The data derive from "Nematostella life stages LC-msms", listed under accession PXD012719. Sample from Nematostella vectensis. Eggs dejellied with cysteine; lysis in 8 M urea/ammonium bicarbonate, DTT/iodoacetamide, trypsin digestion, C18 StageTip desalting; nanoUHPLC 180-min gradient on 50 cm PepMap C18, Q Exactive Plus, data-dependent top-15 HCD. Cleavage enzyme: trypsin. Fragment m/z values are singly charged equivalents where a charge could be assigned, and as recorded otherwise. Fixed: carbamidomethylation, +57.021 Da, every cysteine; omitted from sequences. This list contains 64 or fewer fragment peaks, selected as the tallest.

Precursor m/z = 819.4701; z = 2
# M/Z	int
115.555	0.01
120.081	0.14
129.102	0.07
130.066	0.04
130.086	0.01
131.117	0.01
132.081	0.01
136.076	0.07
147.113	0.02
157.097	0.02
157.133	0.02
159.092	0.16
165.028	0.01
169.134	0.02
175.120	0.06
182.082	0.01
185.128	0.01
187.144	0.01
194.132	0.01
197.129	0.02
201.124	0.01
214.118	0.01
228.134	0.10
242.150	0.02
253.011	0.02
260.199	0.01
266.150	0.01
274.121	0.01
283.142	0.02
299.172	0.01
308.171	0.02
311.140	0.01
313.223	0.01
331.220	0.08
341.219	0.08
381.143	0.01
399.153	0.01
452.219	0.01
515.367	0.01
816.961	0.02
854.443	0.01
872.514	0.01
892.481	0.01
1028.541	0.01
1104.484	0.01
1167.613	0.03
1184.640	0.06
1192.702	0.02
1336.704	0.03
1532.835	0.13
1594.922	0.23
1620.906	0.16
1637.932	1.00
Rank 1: [Carbamyl]-IALLPLLQAESDRR
Confidence in the match: 90%
PTMs: carbamylation on the N-terminus; Theoretical neutral mass: 1636.9261 Da; Precursor error: -0.2 ppm; Matched intensity: 51%; Backbone bonds with an ion: 7 of 13; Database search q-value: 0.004; Order not shown by the fragments: P5-S11
Assignments: 129.102 -> a1, 157.097 -> b1, 175.120 -> y1, 228.134 -> b2, 313.223 -> a3, 331.220 -> y2, 341.219 -> b3, 1167.613 -> y10-NH3, 1184.640 -> y10, 1192.702 -> b11, 1637.932 -> precursor